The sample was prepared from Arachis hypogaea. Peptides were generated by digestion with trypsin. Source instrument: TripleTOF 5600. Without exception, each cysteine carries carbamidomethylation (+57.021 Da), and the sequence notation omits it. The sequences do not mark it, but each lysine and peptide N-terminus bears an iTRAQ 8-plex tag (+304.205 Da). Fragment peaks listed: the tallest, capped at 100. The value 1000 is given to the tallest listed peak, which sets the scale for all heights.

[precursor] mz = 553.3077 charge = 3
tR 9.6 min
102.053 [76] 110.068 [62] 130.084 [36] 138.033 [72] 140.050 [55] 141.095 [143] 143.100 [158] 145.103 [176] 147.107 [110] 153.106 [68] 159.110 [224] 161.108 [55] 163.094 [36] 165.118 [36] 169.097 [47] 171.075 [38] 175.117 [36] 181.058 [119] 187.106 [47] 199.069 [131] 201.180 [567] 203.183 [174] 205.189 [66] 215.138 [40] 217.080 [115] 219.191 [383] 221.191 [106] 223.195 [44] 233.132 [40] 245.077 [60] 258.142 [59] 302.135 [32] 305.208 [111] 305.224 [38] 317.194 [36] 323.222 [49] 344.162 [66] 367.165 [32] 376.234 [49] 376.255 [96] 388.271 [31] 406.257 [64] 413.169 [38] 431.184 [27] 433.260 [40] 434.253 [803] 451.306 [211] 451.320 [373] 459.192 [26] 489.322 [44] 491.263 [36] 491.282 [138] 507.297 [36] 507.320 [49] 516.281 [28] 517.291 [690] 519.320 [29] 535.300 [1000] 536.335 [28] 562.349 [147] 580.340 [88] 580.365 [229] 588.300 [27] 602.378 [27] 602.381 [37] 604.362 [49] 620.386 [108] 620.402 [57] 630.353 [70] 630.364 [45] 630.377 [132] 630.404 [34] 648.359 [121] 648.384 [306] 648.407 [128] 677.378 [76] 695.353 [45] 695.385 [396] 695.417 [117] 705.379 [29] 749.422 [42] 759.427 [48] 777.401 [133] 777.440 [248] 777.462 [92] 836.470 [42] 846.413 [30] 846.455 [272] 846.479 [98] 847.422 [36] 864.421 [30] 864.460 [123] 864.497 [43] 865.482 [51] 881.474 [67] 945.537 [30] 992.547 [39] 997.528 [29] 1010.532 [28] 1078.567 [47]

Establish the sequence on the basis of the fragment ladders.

Taking the precursor at m/z 553.3077 with its charge of 3+, we get a neutral mass of 1656.901 Da.

y series read C-terminus first; origin at water plus a proton (19.018):
y1 451.320: +432.302 = K(+304.21)
y2 580.365: +129.045 = E
y3 695.385: +115.020 = D
y 881.474: +186.089 = a mass that would fit W, or S + V
y 1010.532: +129.058 = E
Subtracting the last y ion from MH+: 647.38 = residues not identified by this step

Here is the b series, read from the N-terminus and starting from a proton (1.007):
b1 434.253: +433.246 = E with the terminal +304.21
b2 535.300: +101.047 = T
b3 648.384: +113.084 = L/I
b4 777.440: +129.056 = E
b5 864.460: +87.020 = S
b7 1078.567: +214.107 = a mass that would fit D + V
Last b ion to MH+ minus water: 561.33 = a mass that would fit E + K(+304.21)

Between the cleavages of b 864.460 and y 695.385, by the precursor mass: 99.07 = V

The spectrum is assigned to ETIESVDEK, calculated mass 1656.903 Da. The masses do not tell L from I, so that choice is not read from the ladders.

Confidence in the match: high, 99%
Marked peaks:
169.097,int. SV-H2O
187.106,int. SV
199.069,int. ES-H2O
215.138,int. TI
217.080,int. ES
245.077,int. DE
302.135,int. SVD
406.257,a1+
434.253,b1+
451.320,y1+
517.291,b2-H2O+
535.300,b2+
562.349,y2-H2O+
580.365,y2+
620.386,a3+
630.377,b3-H2O+
648.384,b3+
677.378,y3-H2O+
695.385,y3+
759.427,b4-H2O+
777.440,b4+
836.470,a5+
846.455,b5-H2O+
864.460,b5+
881.474,y5+
945.537,b6-H2O+
1010.532,y6+
1078.567,b7+